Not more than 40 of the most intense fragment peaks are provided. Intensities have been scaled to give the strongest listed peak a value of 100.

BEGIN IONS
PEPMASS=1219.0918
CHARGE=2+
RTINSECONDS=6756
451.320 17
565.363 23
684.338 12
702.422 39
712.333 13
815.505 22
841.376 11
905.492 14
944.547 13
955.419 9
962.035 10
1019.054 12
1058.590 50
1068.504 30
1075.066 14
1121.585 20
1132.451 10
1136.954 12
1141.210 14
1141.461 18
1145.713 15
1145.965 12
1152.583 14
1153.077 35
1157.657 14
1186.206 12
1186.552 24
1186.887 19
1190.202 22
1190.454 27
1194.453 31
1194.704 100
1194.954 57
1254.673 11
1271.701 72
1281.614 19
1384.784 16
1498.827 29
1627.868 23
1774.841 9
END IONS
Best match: [Acetyl]-MENIS[Phospho]IENINVNEIHNK[TMTpro] (confident)
Chemical formula: C94[13C]7H167N26[15N]2O37PS | Precursor mass error: +0.4 ppm | Intensity explained: 49% | Backbone bonds with an ion: 11 of 16 | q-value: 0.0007 | Protein's organism: Plasmodium falciparum | Precursor neutral mass: 2436.169 Da | Order not fixed by the main ion series: M1-I6
Interpreted peaks: 1271.701 -> y8 | 1058.590 -> y6 | 702.422 -> y3 | 1068.504 -> b9-H3PO4 | 1498.827 -> y10 | 565.363 -> y2 | 1627.868 -> y11 | 815.505 -> y4 | 1281.614 -> b11-H3PO4 | 451.320 -> y1 | 1384.784 -> y9 | 1157.657 -> y7 | 905.492 -> y13-H3PO4^2 | 944.547 -> y5 | 712.333 -> b6-H3PO4 | 1019.054 -> y15-H3PO4^2 | 1254.673 -> y8-NH3 | 841.376 -> b7-H3PO4 | 962.035 -> y14-H3PO4^2 | 1774.841 -> b15-H3PO4 | 955.419 -> b8-H3PO4

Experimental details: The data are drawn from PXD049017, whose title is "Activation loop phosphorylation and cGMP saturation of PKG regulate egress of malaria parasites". The biological material was derived from Plasmodium falciparum 3D7. The study examines how stimulation loop phosphorylation (T695) and cGMP binding regulate the Plasmodium falciparum cGMP-dependent protein kinase PKG during egress. Schizonts from a PKG-GFP control line and rapamycin-treated T695A and T695E mutant lines were synchronised with compound 2, released for 15 minutes, and profiled by TMTpro 18-plex phosphoproteomics. All conditions are mixed in each run. The sample: strain: 3D7; material: schizonts; treatment: compound 2 for 2 h then washout for 15 min; extract: phosphopeptides (SMOAC TiO2 and Fe-NTA), high pH reversed-phase fraction; tmt mix: PKG-GFP control, pkg T695A and pkg T695E lines (rapamycin treated), 3 biological x 2 technical replicates; fraction: 4. Proteins were proteolysed with trypsin. Fragmentation by CID; spectra measured on Orbitrap Eclipse.